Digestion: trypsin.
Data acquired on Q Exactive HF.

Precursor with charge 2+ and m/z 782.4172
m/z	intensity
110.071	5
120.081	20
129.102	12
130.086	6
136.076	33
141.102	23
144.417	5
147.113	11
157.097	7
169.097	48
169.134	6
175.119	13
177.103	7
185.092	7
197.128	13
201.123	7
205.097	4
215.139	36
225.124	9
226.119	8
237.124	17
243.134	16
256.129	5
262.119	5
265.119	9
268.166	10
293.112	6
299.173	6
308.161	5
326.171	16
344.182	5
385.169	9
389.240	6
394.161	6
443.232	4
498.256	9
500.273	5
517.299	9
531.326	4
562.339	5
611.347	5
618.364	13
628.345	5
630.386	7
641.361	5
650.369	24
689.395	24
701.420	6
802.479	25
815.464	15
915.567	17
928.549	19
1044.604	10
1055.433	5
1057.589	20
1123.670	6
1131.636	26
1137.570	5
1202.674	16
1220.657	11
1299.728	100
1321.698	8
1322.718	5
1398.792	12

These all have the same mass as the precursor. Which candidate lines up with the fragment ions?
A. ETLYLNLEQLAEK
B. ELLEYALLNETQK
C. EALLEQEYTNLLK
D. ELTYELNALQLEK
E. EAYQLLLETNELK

It's D: ELTYELNALQLEK. Count the b and y ions that match: 4 for A, 3 for B, 2 for C, 12 for D and 2 for E.

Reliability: near certain
Fragment matches:
147.11  y1
389.24  y3
517.30  y4
630.39  y5
701.42  y6
815.46  y7
928.55  y8
1057.59  y9
1220.66  y10
1321.70  y11
243.13  b2
344.18  b3
129.10  y1-18
130.09  y1-17
500.27  y4-17
225.12  b2-18
326.17  b3-18
215.14  a2
299.17  int(LNA)
394.16  int(TYE)
136.08  Imm-Y